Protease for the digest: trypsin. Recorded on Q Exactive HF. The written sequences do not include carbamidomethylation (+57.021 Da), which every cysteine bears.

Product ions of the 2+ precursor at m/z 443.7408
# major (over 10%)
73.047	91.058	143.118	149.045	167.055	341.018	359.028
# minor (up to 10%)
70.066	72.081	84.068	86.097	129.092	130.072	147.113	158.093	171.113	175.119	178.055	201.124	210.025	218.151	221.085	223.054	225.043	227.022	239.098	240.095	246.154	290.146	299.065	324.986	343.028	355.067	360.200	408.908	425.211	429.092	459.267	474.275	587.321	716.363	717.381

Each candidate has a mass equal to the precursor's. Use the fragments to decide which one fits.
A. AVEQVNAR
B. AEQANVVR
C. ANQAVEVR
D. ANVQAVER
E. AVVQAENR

A, i.e. AVEQVNAR. Matched b and y ions stand at 7 for A, 1 for B, 1 for C, 2 for D and 3 for E.

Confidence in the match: firm
Explained peaks:
mz,ion
175.119,y1
246.154,y2
360.200,y3
459.267,y4
587.321,y5
716.363,y6
171.113,b2
158.093,y1-NH3
143.118,a2
72.081,immonium V